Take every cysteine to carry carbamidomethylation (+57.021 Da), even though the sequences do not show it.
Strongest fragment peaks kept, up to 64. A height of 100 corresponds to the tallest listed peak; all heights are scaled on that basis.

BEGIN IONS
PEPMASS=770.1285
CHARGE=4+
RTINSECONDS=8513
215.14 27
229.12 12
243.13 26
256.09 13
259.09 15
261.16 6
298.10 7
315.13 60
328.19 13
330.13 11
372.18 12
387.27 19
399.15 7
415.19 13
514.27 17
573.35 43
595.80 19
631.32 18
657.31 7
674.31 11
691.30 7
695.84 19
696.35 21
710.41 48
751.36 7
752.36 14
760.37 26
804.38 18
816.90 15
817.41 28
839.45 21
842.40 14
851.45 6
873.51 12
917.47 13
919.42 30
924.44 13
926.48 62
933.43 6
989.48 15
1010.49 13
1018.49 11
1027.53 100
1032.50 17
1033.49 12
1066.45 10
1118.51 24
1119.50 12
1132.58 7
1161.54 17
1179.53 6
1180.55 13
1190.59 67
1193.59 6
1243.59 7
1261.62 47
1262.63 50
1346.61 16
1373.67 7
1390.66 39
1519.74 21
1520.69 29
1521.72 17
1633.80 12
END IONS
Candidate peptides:
* NAEIGNKDFELDVLEEAYTSEHWLVR	99%
Modified residues: none
Explained intensity: 73%
Bonds covered: 16 of 25
Species: Mytilus edulis
Neutral mass: 3076.485 Da
Peak assignments: 215.14 int. EI-CO | 229.12 int. LD | 243.13 int. EI | 259.09 int. EE | 298.10 b_3-NH3 | 315.13 b_3 | 328.19 int. LDV | 330.13 int. EEA | 372.18 int. LEE | 387.27 y_3 | 415.19 int. GNKD | 514.27 y_8++ | 573.35 y_4 | 595.80 y_9++ | 631.32 y_10++ | 695.84 y_11++ | 696.35 y_11++ 13C | 710.41 y_5 | 751.36 y_12-H2O++ | 760.37 y_12++ | 816.90 y_13++ | 817.41 y_13++ 13C | 839.45 y_6 | 842.40 b_8 | 926.48 y_7 | 989.48 b_9 | 1010.49 y_8-NH3 | 1027.53 y_8 | 1118.51 b_10 | 1190.59 y_9 | 1261.62 y_10 | 1262.63 y_10 13C | 1346.61 b_12 | 1390.66 y_11 | 1519.74 y_12

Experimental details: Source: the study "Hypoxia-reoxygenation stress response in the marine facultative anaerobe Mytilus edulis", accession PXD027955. Source organism: Mytilus edulis. Sample details: material: digestive gland mitochondria; extract: phosphoprotein enrichment; treatment: normoxic control. Enzymatic digestion was performed using trypsin. Recorded on Q Exactive.